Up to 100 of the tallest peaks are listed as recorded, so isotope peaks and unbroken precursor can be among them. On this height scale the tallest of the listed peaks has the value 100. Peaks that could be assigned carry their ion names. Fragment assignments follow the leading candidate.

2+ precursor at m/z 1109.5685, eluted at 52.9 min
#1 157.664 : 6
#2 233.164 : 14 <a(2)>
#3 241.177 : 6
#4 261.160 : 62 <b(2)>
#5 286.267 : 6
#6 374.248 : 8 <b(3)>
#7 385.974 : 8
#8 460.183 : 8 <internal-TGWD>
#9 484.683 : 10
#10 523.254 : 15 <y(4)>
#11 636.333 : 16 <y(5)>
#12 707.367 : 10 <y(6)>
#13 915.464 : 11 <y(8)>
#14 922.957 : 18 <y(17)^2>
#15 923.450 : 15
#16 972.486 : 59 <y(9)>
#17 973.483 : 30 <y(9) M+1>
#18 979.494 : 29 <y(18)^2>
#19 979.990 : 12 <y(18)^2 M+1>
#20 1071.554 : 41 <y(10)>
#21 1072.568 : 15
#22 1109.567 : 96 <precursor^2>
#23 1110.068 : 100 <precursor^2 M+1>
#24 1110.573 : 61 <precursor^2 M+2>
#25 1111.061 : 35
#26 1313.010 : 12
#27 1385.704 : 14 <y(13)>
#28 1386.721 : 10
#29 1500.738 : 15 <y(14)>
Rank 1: LFLTGWDSNIVGHAALNFDK
Probability correct: 0.99
Other contenders: none
Mass error: +0.3 ppm; Protein: NADPH oxidase 1 (NOX1, Q9Y5S8); Position in protein: 472-491; Taxon: Homo sapiens; Observed mass: 2217.122 Da; Order taken from the database: L1-F2, T4-W6, S8-I10, H13-A14, N17-K20

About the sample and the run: The sample derives from Homo sapiens. The protease used was trypsin. Fragmentation = HCD.